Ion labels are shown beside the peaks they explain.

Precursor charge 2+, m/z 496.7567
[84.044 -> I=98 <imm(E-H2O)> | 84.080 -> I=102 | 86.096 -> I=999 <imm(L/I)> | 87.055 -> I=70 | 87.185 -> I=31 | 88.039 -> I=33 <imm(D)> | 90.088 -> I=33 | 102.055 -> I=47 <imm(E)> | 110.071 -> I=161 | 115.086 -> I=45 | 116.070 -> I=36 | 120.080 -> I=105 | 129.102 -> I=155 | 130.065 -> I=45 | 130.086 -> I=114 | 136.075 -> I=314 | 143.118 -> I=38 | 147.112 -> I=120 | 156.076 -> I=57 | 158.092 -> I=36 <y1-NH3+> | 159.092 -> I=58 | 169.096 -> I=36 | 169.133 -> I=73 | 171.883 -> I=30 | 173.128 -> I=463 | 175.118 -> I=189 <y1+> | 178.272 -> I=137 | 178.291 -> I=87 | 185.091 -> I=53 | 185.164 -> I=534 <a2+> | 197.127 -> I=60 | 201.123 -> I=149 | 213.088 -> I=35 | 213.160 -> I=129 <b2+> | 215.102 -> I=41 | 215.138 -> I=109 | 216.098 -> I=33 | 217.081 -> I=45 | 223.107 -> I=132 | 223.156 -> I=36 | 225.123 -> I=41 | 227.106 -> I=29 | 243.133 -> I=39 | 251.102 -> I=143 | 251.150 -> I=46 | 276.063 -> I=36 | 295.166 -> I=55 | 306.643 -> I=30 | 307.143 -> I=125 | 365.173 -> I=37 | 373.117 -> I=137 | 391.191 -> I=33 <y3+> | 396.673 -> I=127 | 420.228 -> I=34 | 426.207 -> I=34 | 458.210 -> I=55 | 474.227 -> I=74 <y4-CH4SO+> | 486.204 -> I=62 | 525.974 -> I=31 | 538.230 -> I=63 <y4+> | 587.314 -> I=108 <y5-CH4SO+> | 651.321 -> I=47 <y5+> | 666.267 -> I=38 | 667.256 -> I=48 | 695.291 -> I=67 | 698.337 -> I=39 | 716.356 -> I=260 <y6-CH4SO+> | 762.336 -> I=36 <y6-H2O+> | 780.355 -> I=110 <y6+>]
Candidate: VIEIM(ox)TDR
How sure: 80%
Measured neutral mass: 991.499 Da

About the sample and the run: Sample from Homo sapiens. Experimental condition: material: conditioned medium; strain: follower subpopulation. The peptides result from digestion with trypsin. Spectra from Thermo Orbitrap Fusion Lumos Tribrid, fragmentation method HCD.